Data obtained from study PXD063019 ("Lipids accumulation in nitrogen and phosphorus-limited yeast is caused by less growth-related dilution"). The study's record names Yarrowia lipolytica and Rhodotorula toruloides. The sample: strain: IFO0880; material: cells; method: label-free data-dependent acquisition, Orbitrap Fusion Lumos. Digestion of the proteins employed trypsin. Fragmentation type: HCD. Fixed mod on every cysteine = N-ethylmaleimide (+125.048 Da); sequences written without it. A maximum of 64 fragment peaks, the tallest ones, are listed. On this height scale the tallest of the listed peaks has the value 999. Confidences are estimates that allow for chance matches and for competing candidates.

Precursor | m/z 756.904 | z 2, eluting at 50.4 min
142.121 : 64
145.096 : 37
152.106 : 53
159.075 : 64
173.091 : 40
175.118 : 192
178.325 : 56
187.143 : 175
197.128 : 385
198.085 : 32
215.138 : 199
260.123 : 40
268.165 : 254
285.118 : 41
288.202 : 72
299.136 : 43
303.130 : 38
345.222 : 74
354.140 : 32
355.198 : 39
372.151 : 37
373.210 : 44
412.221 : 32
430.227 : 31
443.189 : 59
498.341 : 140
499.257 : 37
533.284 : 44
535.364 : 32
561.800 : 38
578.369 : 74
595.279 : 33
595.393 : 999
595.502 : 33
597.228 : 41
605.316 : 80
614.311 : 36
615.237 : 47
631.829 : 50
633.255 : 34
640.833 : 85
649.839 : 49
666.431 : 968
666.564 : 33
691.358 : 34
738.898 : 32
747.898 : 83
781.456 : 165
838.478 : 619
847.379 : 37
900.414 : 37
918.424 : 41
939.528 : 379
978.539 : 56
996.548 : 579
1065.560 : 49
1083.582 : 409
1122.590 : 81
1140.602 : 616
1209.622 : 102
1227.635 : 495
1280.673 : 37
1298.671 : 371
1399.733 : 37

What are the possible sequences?
LTASGSGTGDAPPLLR [0.99]

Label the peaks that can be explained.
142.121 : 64 [n/a]
145.096 : 37 [internal TA-CO]
152.106 : 53 [n/a]
159.075 : 64 [internal AS]
173.091 : 40 [internal TA]
175.118 : 192 [y1]
178.325 : 56 [n/a]
187.143 : 175 [a2]
197.128 : 385 [b2-H2O]
198.085 : 32 [n/a]
215.138 : 199 [b2]
260.123 : 40 [internal TAS]
268.165 : 254 [b3-H2O]
285.118 : 41 [n/a]
288.202 : 72 [y2]
299.136 : 43 [n/a]
303.130 : 38 [internal ASGS]
345.222 : 74 [n/a]
354.140 : 32 [n/a]
355.198 : 39 [b4-H2O]
372.151 : 37 [n/a]
373.210 : 44 [b4]
412.221 : 32 [b5-H2O]
430.227 : 31 [b5]
443.189 : 59 [n/a]
498.341 : 140 [y4]
499.257 : 37 [n/a]
533.284 : 44 [y11-H2O(2+)]
535.364 : 32 [n/a]
561.800 : 38 [y12-H2O(2+)]
578.369 : 74 [y5-NH3]
595.279 : 33 [n/a]
595.393 : 999 [y5]
595.502 : 33 [n/a]
597.228 : 41 [n/a]
605.316 : 80 [y13-H2O(2+)]
614.311 : 36 [n/a]
615.237 : 47 [n/a]
631.829 : 50 [n/a]
633.255 : 34 [n/a]
640.833 : 85 [y14-H2O(2+)]
649.839 : 49 [y14(2+)]
666.431 : 968 [y6]
666.564 : 33 [n/a]
691.358 : 34 [y15-H2O(2+)]
738.898 : 32 [n/a]
747.898 : 83 [parent-H2O(2+)]
781.456 : 165 [y7]
838.478 : 619 [y8]
847.379 : 37 [b10]
900.414 : 37 [b11-H2O]
918.424 : 41 [b11]
939.528 : 379 [y9]
978.539 : 56 [y10-H2O]
996.548 : 579 [y10]
1065.560 : 49 [n/a]
1083.582 : 409 [y11]
1122.590 : 81 [y12-H2O]
1140.602 : 616 [y12]
1209.622 : 102 [y13-H2O]
1227.635 : 495 [y13]
1280.673 : 37 [n/a]
1298.671 : 371 [y14]
1399.733 : 37 [n/a]

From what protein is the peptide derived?
glycogenin glucosyltransferase (RHTO0S_28e01090g, A0A061BI18, Rhodotorula toruloides), residues 773 to 788 (shared; other genes: 2).